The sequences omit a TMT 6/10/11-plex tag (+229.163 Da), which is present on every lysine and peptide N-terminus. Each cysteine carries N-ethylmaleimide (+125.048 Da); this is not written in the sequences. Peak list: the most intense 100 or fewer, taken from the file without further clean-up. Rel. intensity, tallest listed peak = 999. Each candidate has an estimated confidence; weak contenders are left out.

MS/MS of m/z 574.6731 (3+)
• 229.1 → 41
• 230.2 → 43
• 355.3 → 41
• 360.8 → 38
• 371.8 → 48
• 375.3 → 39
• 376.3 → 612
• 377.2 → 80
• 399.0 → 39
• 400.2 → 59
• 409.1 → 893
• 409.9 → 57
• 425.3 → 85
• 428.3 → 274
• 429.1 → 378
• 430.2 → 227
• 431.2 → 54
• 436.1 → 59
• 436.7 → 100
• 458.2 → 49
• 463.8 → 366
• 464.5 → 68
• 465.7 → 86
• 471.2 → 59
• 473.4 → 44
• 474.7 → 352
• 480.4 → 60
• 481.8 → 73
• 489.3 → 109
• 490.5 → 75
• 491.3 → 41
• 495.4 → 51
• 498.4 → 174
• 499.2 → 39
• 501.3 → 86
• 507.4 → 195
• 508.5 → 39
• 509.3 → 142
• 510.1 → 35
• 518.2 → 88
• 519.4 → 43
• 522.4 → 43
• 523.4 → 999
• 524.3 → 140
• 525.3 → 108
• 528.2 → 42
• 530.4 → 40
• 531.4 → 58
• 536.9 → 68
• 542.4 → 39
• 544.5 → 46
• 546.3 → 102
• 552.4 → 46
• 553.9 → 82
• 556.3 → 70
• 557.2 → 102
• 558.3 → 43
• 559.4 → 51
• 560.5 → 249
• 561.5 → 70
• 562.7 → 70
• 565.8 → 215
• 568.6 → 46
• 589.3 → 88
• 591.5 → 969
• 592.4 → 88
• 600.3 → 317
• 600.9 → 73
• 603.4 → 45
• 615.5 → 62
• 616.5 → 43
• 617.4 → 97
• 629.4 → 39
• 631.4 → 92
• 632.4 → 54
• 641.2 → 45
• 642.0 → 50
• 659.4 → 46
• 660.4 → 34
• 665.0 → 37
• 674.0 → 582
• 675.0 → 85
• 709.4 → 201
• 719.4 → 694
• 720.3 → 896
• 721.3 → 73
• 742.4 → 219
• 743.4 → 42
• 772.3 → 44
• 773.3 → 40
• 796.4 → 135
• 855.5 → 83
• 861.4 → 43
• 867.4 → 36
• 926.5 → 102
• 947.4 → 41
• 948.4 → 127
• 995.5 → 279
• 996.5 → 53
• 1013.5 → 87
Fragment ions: y1 = 376.3, y1 iso1 = 377.2, y5-H2O++ = 425.3, b6++ = 428.3, b7++ = 463.8, b8-H2O++ = 498.4, b8++ = 507.4, y2 = 523.4, y2 iso1 = 524.3, b9-H2O++ = 591.5, b9++ = 600.3, b4 = 629.4, b10++ = 674.0, y3 = 709.4, b5 = 742.4, b5 iso1 = 743.4, y4 = 796.4, b6 = 855.5, y5 = 867.4, b7 = 926.5, b8 = 1013.5
Hits:
- DQVGILASWFK: secure, 99%
Molecular formula: C76[13C]8H130N16[15N]2O20
Monoisotopic mass: 1720.9918 Da
Intensity explained: 40%
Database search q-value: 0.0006
Protein's organism: Mus musculus
Neutral mass: 1720.997 Da

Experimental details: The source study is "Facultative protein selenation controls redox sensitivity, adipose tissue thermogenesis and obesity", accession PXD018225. This one is from Mus musculus. Proteins were digested with trypsin. The instrument in this experiment was LTQ Orbitrap Velos; ions were fragmented by CID. Low-resolution MS/MS; allow 0.5 m/z on fragment masses.